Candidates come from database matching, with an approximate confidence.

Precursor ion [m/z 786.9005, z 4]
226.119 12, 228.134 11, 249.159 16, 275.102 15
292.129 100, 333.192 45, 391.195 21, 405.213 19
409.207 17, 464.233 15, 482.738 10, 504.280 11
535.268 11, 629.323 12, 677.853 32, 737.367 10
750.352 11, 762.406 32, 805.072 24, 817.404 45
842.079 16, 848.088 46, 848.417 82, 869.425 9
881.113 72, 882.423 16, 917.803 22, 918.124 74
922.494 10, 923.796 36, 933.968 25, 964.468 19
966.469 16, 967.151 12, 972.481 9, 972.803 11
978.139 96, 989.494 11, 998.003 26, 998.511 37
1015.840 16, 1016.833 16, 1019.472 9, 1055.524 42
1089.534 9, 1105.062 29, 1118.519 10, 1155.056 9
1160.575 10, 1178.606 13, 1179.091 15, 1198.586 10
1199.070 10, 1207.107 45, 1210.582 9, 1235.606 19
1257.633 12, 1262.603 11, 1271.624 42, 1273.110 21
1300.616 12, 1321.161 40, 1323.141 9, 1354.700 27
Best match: VLYQVEGFVDKNNDLLYRDLSQAMWK
Confidence: 0.99
Modifications: none
Chemical formula: C143H218N36O42S
Precursor mass error: -0.7 ppm
Explained intensity: 63%
Backbone bonds with an ion: 16 of 25
From protein: Unconventional myosin-Ib (Myo1b, P46735)
Residues whose order the peaks leave open: N12-D14, L15-L20, S21-Q22, W25-K26
Peak assignments:
QV internal: 228.134
YQ internal: 292.129
y2: 333.192
YQV internal: 391.195
LYQ internal: 405.213
y3: 464.233
b4: 504.280
y4: 535.268
y6: 750.352
y12²⁺: 762.406
y20³⁺: 805.072
y21³⁺: 848.088
y21³⁺ iso1: 848.417
y22³⁺: 881.113
y23³⁺: 923.796
y15²⁺: 933.968
y24³⁺: 978.139
y16-NH3²⁺: 989.494
y16²⁺: 998.003
y16²⁺ iso1: 998.511
y25³⁺: 1015.840
y17²⁺: 1055.524
y18²⁺: 1105.062
y19²⁺: 1178.606
y20-NH3²⁺: 1198.586
y20²⁺: 1207.107
y21-H2O²⁺: 1262.603
y21²⁺: 1271.624
y22²⁺: 1321.161

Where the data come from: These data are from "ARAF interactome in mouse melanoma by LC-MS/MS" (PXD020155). Sample species: Mus musculus. Conditions of this sample: strain: NRAS-mutated mouse melanoma cells; material: cultured melanoma cells; medium: HAM F-12 with 10% fetal bovine serum; extract: anti-ARAF immunoprecipitation, on-bead tryptic digest. Enzyme: trypsin. Instrument used: Q Exactive HF-X. Fragmentation used: HCD.